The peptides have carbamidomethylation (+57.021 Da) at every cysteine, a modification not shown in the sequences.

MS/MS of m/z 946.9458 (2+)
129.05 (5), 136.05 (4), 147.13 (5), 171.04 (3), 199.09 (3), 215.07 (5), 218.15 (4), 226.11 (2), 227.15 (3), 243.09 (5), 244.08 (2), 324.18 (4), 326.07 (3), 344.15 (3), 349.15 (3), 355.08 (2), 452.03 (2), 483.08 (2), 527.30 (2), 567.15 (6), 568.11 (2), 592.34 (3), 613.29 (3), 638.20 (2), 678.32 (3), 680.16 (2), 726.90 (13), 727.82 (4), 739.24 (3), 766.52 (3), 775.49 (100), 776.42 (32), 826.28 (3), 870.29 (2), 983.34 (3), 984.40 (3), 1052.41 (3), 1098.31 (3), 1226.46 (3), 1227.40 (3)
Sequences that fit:
1. ELTPPEGADLMTASMMAK (99%)
Chemical formula: C79H133N19O28S3
Calculated mass: 1891.8730 Da
Error: +2.2 ppm
Share of listed intensity explained: 66%
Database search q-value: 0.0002
Observed mass: 1891.877 Da
What each peak is:
775.49,y15^2
726.90,y14^2
567.15,y5
129.05,y1-H2O
147.13,y1
243.09,b2
215.07,a2
218.15,y2
1098.31,y10
349.15,y3
344.15,b3
739.24,y7
1226.46,y12
326.07,b3-H2O
678.32,y13^2
983.34,y9
870.29,y8
638.20,y6
568.11,y5 isotope

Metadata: Species listed for the study: Drosophila melanogaster and Homo sapiens. The sample: strain: S2. Digestion enzyme: trypsin. MS instrument: Orbitrap Fusion. Expect fragment mass errors of up to 0.5 m/z.